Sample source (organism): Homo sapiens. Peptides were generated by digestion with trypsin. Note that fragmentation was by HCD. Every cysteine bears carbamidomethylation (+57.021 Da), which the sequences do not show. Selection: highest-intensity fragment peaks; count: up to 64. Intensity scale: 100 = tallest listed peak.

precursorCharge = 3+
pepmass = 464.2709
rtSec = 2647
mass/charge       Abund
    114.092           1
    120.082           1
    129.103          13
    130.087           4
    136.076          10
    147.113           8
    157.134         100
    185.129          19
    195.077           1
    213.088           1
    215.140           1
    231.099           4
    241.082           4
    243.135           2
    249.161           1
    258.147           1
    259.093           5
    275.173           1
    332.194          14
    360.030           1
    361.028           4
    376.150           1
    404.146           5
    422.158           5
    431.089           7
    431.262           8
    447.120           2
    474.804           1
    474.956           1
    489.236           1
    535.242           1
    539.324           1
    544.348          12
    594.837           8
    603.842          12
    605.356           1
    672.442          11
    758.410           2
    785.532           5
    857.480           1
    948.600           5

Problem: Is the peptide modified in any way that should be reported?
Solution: Nope.

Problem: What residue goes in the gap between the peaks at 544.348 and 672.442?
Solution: A residue mass of 128.095, that of lysine (K), matches the observed gap of 128.094.

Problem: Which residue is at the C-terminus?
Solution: Lysine, symbol K.

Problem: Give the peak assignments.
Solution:
147.11  y1
275.17  y2
332.19  y3
431.26  y4
544.35  y5
672.44  y6
785.53  y7
948.60  y8
474.80  y8++
539.32  y9++
603.84  y10++
185.13  b2
129.10  y1-H2O
130.09  y1-NH3
258.15  y2-NH3
594.84  y10-H2O++
157.13  a2
215.14  int IE-CO
231.10  int EE-CO
241.08  int EE-H2O
243.14  int IE
259.09  int EE
404.15  int EEY-H2O
422.16  int EEY
535.24  int IEEY
136.08  imm Y

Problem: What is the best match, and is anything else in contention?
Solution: AIEEYLKLVGQK
Confidence: 0.99

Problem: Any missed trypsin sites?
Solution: Missed sites: 1, after K7.

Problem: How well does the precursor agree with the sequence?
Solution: Taking 464.2695 as the calculated m/z, the error equals +2.9 ppm.